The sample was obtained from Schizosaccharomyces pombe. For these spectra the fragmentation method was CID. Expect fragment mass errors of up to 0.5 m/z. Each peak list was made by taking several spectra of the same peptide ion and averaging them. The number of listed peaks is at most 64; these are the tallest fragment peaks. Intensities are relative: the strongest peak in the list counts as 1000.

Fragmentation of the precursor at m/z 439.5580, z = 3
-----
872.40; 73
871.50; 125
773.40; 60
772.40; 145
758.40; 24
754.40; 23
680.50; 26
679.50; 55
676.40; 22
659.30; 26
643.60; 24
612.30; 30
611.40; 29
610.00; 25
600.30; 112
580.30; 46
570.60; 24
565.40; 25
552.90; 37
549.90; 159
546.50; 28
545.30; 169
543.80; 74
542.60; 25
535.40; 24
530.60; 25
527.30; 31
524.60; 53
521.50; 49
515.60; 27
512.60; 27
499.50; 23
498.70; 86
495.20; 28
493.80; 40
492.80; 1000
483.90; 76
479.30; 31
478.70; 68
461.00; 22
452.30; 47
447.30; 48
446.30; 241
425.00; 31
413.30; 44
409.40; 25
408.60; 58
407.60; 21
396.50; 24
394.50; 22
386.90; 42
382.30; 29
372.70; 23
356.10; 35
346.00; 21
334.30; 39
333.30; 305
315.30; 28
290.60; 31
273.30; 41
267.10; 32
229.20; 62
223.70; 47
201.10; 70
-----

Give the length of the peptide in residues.
11 residues.

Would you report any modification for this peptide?
Negative.

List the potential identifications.
EHNYDIVLGTR
How sure: 99%

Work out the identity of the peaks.
267.10 → b2+
333.30 → y3+
446.30 → y4+
447.30 → y4+ isotope
492.80 → b8++
545.30 → y5+
659.30 → b5+
772.40 → b6+
871.50 → b7+
872.40 → b7+ isotope

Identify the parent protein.
Dolichol-phosphate mannosyltransferase (dpm1, O14466), residues 114 to 124.

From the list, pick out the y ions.
y3, y4 and y5.

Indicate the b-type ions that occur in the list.
b2, b5, b6, b7 and b8.